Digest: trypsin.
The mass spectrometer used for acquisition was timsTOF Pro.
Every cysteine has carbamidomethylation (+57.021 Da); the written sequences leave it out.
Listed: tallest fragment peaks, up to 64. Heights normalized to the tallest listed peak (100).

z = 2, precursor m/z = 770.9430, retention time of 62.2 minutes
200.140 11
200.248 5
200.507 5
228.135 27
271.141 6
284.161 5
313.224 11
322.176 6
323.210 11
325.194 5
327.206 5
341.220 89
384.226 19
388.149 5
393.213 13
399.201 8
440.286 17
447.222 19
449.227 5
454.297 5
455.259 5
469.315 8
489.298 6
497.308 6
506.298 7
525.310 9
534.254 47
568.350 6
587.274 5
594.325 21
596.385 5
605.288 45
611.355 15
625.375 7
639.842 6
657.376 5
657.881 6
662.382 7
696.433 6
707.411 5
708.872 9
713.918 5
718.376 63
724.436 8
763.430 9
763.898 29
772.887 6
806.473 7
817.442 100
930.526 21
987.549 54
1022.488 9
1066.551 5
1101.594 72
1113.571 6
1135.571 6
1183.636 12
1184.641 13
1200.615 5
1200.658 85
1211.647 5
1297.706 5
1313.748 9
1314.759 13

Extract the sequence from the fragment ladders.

The neutral mass is 1539.871 Da for the 2+ precursor at m/z 770.9430.

y ions in order from the C-terminus, measured from water plus a proton (19.018):
y(n) 447.222: +428.204 = a gap, not read here
y(n) 534.254: +87.032 = S
y(n) 605.288: +71.034 = A
y(n) 718.376: +113.088 = L/I
y(n) 817.442: +99.066 = V
y(n) 930.526: +113.084 = L/I
y(n) 987.549: +57.023 = G
y(n) 1101.594: +114.045 = N
y(n) 1200.658: +99.064 = V
y(n) 1313.748: +113.090 = L/I
Difference between MH+ and the last y ion: 227.13 = possibly A + R, or L/I + N, or Q + V (order not shown)

The b series is read from the N-terminus and starts from a proton (1.007):
b2 228.135: +227.128 = possibly A + R, or L/I + N, or Q + V (order not shown)
b3 341.220: +113.085 = L/I
b4 440.286: +99.066 = V
b6 611.355: +171.069 = possibly G + N (order not shown)
b7 724.436: +113.081 = L/I

Partial sequence: [227.128]LVNGLVLAS[428.204]. Read L as L or I.

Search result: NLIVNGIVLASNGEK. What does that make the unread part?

227.128 Da is NL, whose residues add up to 227.127.
428.204 Da is NGEK, whose residues add up to 428.202.
The whole peptide comes to 1539.862 Da, against 1539.871 measured.

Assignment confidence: very strong, 99%
Annotated peaks: y(8) at 817.442 | b(3) at 341.220 | y(12) at 1200.658 | y(11) at 1101.594 | y(7) at 718.376 | y(10) at 987.549 | y(5) at 534.254 | y(6) at 605.288 | b(2) at 228.135 | b(6)-NH3 at 594.325 | y(9) at 930.526 | y(4) at 447.222 | internal IVNG at 384.226 | b(4) at 440.286 | b(6) at 611.355 | y(13) isotope at 1314.759 | y(12)-NH3 isotope at 1184.641 | y(12)-NH3 at 1183.636 | a(3) at 313.224 | a(2) at 200.140 | b(3)-H2O at 323.210 | y(13) at 1313.748 | b(7) at 724.436 | b(8)-NH3 at 806.473 | internal VNG at 271.141 | y(13)^2+ isotope at 657.881 | y(6)-H2O at 587.274 | y(13)^2+ at 657.376 | y(14)^2+ at 713.918 | internal IVN at 327.206 | internal SNGE at 388.149 | b(7)-NH3 at 707.411